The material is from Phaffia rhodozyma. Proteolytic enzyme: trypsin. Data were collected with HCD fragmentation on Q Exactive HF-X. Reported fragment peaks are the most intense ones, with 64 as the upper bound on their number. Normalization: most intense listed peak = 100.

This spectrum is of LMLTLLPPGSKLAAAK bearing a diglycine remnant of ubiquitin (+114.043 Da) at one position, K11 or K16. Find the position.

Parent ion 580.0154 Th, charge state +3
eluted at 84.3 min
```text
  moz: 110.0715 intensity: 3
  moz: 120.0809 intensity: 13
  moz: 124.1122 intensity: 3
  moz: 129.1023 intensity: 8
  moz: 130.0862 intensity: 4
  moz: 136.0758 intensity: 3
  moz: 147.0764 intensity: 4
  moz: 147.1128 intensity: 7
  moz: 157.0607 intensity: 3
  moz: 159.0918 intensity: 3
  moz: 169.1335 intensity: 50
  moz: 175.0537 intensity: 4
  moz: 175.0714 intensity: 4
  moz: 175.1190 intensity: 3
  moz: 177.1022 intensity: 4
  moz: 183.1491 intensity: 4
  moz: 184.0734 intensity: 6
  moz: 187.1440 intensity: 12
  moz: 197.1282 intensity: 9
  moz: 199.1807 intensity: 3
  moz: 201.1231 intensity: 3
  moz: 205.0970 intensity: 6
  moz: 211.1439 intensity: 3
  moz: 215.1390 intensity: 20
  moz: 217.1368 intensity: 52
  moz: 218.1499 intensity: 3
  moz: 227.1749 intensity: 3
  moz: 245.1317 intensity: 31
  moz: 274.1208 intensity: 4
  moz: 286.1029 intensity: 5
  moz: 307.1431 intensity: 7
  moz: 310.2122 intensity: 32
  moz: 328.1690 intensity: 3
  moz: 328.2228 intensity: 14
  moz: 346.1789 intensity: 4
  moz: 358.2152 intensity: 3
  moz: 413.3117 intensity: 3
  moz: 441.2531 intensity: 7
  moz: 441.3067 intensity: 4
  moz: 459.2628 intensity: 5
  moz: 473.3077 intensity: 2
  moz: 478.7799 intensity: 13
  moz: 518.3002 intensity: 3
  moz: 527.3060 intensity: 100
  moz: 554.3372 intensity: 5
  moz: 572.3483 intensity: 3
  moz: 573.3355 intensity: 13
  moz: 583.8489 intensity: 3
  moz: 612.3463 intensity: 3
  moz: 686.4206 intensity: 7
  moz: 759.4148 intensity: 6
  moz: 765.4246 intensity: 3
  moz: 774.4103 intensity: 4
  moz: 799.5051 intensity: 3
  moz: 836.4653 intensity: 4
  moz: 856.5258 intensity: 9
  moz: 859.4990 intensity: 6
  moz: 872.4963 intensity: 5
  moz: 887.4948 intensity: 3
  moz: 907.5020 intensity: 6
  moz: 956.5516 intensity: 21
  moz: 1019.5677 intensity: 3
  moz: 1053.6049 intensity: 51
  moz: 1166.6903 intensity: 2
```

Compatible with y1 at 147.1128, y2 at 218.1499 and y5 at 473.3077: K11. Not compatible: K16. The position is K11, as in LMLTLLPPGSK(gg)LAAAK.

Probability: 99%
Peak assignments: y10++ (527.3060), a2 (217.1368), y10 (1053.6049), LTL-H2O internal (310.2122), b2 (245.1317), y9 (956.5516), LT internal (215.1390), LTL internal (328.2228), y9++ (478.7799), LT-CO internal (187.1440), LT-H2O internal (197.1282), y1-H2O (129.1023), y1 (147.1128), b4-H2O (441.2531), y8 (859.4990), b4 (459.2628), b5-H2O (554.3372), LTLL internal (441.3067), y1-NH3 (130.0862), LP-CO internal (183.1491), MLT internal (346.1789), LP internal (211.1439), b3 (358.2152), y11++ (583.8489), MLT-H2O internal (328.1690), b5 (572.3483), y10-H2O++ (518.3002), y2-NH3 (201.1231), LL-CO internal (199.1807), y2 (218.1499), LL internal (227.1749), y11 (1166.6903), y5 (473.3077)